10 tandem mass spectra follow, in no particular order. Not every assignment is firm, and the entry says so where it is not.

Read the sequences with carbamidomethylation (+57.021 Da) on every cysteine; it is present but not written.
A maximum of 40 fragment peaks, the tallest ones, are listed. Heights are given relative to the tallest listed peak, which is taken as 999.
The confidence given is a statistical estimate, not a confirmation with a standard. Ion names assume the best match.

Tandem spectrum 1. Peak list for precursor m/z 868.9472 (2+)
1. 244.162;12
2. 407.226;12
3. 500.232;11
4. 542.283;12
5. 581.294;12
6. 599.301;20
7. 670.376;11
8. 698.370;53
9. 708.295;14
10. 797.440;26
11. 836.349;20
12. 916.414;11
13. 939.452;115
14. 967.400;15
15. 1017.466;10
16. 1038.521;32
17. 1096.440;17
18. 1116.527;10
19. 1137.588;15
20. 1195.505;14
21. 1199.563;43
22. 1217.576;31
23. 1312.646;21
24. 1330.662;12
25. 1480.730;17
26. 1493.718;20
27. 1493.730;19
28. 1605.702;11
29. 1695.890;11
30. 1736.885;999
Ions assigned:
m/z 244.162: y2 +PK
m/z 407.226: y3 +Y
m/z 581.294: b5
m/z 916.414: b8 +GYD
m/z 1017.466: b9 +T
m/z 1116.527: b10 +V
m/z 1217.576: b11 +T
m/z 1330.662: b12 +L
m/z 1493.730: b13 +Y
m/z 500.232: b9-H2O++
m/z 1199.563: b11-H2O
m/z 1312.646: b12-H2O
m/z 1736.885: precursor
Assignment: TRPPEGYDTVTLYPK [90%]
Mods: none | Residues the ladder does not order: T1-E5, G6-D8, P14-K15

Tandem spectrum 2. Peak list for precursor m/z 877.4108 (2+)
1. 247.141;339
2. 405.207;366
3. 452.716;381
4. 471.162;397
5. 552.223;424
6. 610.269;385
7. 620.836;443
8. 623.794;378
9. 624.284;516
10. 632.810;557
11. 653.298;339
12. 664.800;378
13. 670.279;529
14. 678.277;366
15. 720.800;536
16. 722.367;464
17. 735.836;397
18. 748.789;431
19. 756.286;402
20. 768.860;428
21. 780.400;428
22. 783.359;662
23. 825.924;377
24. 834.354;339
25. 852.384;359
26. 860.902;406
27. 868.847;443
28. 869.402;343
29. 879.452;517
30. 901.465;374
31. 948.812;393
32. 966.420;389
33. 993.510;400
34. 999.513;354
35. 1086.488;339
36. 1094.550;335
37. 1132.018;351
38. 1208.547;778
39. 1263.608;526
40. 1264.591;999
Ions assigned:
m/z 852.384: y7
m/z 1263.608: y11
m/z 623.794: y11-NH3++
Assignment: DLDFPSNLMTMENVK [60%] / something unlisted [40%]

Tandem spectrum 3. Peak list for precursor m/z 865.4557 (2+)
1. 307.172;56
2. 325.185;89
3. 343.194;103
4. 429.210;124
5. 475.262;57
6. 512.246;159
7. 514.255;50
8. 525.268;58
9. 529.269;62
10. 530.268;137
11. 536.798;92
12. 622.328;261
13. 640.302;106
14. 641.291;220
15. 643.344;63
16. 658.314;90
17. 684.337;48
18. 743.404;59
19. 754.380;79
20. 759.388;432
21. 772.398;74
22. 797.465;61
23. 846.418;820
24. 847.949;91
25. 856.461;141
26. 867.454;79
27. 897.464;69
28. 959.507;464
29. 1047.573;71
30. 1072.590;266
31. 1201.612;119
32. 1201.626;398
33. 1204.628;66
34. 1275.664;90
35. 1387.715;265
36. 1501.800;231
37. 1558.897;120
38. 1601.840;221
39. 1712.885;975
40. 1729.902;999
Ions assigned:
m/z 475.262: y4
m/z 622.328: y5 +F
m/z 759.388: y6 +H
m/z 846.418: y7 +S
m/z 959.507: y8 +L
m/z 1072.590: y9 +L
m/z 536.798: y9++
m/z 1201.626: y10 +E
m/z 1387.715: y11 +W
m/z 1601.840: y13 +TL
m/z 343.194: b3 +QTL
m/z 529.269: b4 +W
m/z 658.314: b5 +E
m/z 325.185: b3-H2O
m/z 512.246: b4-NH3
m/z 640.302: b5-H2O
m/z 641.291: b5-NH3
m/z 754.380: b6-NH3
m/z 867.454: b7-NH3
m/z 856.461: precursor-H2O++
m/z 1729.902: precursor
m/z 429.210: int(LWE)
Assignment: QTLWELLSHFAQTR [99%]
Mods: none | Residues the ladder does not order: T2-L3, A11-R14

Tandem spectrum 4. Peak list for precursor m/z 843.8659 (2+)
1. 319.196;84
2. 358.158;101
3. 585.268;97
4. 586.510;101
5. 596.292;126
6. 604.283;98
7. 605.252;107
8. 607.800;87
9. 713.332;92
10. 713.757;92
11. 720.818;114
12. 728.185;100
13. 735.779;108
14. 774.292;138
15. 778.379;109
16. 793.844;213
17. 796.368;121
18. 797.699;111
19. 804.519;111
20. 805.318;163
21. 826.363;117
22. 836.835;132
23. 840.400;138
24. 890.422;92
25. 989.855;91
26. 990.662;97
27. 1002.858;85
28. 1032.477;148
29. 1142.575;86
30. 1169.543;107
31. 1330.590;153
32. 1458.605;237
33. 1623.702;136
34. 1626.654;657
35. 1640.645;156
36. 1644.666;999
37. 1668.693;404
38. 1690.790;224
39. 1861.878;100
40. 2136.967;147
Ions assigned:
m/z 1032.477: y8
m/z 1169.543: y9 +H
m/z 585.268: y9++
m/z 1458.605: y11 +EC
m/z 358.158: b3 +EVE
Assignment: EVECHTSSWNFYK [90%]
Mods: only the fixed ones | Residues the ladder does not order: E1-V2, T6-K13

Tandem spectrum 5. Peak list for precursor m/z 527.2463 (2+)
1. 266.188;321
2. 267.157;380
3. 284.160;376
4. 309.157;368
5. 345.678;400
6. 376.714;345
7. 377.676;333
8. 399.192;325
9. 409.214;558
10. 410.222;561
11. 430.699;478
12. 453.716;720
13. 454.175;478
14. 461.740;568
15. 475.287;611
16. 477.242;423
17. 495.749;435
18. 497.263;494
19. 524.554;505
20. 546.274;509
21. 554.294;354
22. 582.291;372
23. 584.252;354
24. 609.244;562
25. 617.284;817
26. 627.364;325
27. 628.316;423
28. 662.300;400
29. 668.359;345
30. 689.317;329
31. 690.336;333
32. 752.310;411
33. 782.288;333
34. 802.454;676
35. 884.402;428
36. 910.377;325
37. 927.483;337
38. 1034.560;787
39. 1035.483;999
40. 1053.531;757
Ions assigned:
m/z 617.284: y4
m/z 377.676: y5++ +H
m/z 584.252: b5
m/z 345.678: y5-CH4SO++
m/z 752.310: b6-H2O
Assignment: EGLHM[Oxidation]WHK [90%]
Mods: oxidation on M5 | Residues the ladder does not order: E1-L3, W6-K8

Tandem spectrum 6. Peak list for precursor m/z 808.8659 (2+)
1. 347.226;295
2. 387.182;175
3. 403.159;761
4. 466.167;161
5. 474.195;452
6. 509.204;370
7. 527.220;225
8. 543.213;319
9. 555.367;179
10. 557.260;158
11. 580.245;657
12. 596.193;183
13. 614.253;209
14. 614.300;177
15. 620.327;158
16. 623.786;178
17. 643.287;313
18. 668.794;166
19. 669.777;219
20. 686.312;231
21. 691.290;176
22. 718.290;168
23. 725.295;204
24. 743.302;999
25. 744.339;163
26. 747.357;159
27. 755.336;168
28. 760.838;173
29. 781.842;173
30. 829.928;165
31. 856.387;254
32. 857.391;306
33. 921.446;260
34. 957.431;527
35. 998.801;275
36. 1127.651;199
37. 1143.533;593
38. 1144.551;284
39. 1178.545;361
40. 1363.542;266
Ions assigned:
m/z 509.204: y4
m/z 580.245: y5 +A
m/z 743.302: y6 +Y
m/z 856.387: y7 +L
m/z 957.431: y8 +T
m/z 1143.533: y10 +SV
m/z 403.159: b3 +TDW
m/z 474.195: b4 +A
m/z 725.295: y6-H2O
m/z 543.213: b5-H2O
Assignment: TDWASVTLYACDSK [99%]
Mods: only the fixed ones | Residues the ladder does not order: T1-W3, S5-V6, C11-K14

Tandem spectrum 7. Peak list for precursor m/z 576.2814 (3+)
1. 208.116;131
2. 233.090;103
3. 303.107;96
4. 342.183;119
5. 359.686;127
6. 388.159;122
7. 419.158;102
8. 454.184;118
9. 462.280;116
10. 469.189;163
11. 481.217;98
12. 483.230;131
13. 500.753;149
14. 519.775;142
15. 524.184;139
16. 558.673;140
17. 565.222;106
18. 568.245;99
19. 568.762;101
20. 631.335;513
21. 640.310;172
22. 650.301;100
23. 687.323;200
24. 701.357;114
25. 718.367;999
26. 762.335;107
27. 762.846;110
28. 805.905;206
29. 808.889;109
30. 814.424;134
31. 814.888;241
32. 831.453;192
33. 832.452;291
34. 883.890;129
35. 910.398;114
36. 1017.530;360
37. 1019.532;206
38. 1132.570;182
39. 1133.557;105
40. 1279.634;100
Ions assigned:
m/z 631.335: y5
m/z 718.367: y6 +S
m/z 359.686: y6++
m/z 831.453: y7 +I
m/z 1017.530: y8 +W
m/z 1132.570: y9 +D
m/z 1279.634: y10 +F
m/z 640.310: y10++
m/z 814.424: y7-NH3
m/z 500.753: y8-NH3++
Assignment: VANYFDWISYHVGR [90%]
Mods: none | Residues the ladder does not order: V1-Y4, Y10-R14

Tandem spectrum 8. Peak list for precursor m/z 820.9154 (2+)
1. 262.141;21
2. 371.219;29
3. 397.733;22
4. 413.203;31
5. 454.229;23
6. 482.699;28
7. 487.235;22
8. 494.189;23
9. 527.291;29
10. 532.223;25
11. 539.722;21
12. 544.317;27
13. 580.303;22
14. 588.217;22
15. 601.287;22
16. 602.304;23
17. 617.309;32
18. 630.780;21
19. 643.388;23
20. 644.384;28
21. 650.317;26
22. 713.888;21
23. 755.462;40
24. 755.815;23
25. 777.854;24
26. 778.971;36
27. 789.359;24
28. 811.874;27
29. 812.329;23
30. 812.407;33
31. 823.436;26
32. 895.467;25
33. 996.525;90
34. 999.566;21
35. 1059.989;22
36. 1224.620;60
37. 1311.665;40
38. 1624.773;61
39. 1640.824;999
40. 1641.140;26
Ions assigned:
m/z 544.317: y4
m/z 643.388: y5 +V
m/z 895.467: y7 +DH
m/z 996.525: y8 +T
m/z 1224.620: y10 +DL
m/z 1311.665: y11 +S
m/z 532.223: b5
m/z 527.291: y4-NH3
m/z 812.407: precursor-NH3++
m/z 1640.824: precursor
Assignment: TDLSDLTDHVQQLR [99%]
Mods: none | Residues the ladder does not order: T1-L3, D8-H9, Q11-R14

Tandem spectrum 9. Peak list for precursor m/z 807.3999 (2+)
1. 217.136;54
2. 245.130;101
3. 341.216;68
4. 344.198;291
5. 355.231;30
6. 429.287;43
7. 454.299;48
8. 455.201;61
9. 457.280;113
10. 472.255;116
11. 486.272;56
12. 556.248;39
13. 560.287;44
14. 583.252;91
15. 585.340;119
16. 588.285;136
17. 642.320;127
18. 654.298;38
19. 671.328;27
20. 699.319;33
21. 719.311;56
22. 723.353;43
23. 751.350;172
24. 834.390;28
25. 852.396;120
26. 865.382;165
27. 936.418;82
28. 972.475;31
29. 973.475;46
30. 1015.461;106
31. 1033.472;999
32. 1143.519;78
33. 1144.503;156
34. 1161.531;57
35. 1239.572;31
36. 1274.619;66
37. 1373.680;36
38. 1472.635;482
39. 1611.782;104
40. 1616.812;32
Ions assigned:
m/z 642.320: b7
m/z 972.475: b11
Assignment: NAASANISGSVPLEHF [60%] / something unlisted [40%]

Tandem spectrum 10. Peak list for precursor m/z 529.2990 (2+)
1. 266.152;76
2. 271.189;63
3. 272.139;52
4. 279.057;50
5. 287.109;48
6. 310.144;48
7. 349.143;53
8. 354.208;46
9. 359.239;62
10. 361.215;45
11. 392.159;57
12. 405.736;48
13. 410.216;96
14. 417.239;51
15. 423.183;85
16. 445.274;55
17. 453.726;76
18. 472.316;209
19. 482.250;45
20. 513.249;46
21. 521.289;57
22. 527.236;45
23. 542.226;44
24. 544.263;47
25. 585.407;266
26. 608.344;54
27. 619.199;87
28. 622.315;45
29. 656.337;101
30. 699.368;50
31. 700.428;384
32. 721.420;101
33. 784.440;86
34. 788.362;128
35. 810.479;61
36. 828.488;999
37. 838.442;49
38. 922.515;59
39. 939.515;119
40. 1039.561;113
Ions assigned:
m/z 359.239: y3 +ALR
m/z 472.316: y4 +L
m/z 585.407: y5 +I
m/z 700.428: y6 +D
m/z 828.488: y7 +Q
m/z 699.368: b6
m/z 810.479: y7-H2O
m/z 939.515: y8-NH3
Assignment: TQQDILALR [99%]
Mods: none | Residues the ladder does not order: T1-Q2, A7-R9

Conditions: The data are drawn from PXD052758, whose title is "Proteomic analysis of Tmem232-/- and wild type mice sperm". Species sampled: Mus musculus. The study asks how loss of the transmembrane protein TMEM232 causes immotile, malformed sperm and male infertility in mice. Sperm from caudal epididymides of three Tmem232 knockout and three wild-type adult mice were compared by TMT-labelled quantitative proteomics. Peptides were generated by digestion with trypsin. Analysis was carried out on timsTOF Pro. Fragment m/z values are singly charged equivalents where a charge could be assigned, and as recorded otherwise.